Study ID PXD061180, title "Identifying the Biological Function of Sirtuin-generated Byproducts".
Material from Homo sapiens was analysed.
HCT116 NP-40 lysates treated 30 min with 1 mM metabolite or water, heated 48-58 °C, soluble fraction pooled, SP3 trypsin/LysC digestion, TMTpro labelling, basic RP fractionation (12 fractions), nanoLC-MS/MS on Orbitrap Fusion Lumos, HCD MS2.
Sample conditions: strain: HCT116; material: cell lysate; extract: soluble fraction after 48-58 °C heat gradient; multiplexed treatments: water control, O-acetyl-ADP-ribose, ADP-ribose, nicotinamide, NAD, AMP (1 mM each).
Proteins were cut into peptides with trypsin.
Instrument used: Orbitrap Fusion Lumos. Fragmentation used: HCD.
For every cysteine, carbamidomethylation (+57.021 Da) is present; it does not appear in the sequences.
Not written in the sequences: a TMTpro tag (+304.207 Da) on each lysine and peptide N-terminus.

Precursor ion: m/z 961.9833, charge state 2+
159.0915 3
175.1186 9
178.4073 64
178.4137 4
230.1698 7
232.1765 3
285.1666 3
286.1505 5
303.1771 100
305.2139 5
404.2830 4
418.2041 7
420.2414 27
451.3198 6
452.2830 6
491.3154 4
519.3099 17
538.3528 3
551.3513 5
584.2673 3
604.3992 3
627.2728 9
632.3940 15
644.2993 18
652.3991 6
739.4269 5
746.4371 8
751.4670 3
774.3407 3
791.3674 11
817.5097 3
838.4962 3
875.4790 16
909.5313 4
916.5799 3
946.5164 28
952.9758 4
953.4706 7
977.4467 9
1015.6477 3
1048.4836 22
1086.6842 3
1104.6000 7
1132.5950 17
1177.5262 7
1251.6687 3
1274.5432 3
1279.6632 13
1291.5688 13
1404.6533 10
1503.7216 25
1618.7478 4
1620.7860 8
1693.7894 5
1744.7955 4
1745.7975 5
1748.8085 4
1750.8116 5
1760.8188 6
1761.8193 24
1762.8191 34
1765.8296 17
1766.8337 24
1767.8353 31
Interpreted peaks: 175.12 y1, 303.18 y2, 418.20 y3, 644.30 y5, 791.37 y6, 977.45 y7, 1048.48 y8, 1177.53 y9, 1291.57 y10, 1404.65 y11, 1503.72 y12, 420.24 b1, 519.31 b2, 632.39 b3, 746.44 b4, 875.48 b5, 946.52 b6, 1132.60 b7, 1279.66 b8, 1620.79 b11, 285.17 y2-H2O, 286.15 y2-NH3, 627.27 y5-NH3, 774.34 y6-NH3, 1274.54 y10-NH3, 491.32 a2, 604.40 a3, 1104.60 a7, 1251.67 a8, 952.98 precursor-H2O 2+, 953.47 precursor-NH3 2+, 159.09 immonium W, 305.21 tag ion
Candidate: DVINEAWFPEDQR
Match probability: 99%
Close rivals: nothing close
Modified residues: only the fixed ones
Formula: C80[13C]7H128N20[15N]2O27
Calculated monoisotopic mass: 1921.9495 Da
Precursor mass error: +1.3 ppm
Matched intensity: 59%
Cleavages seen: 11 of 12
Protein's organism: Homo sapiens
Observed mass: 1921.952 Da
Order not shown by the fragments: P9-E10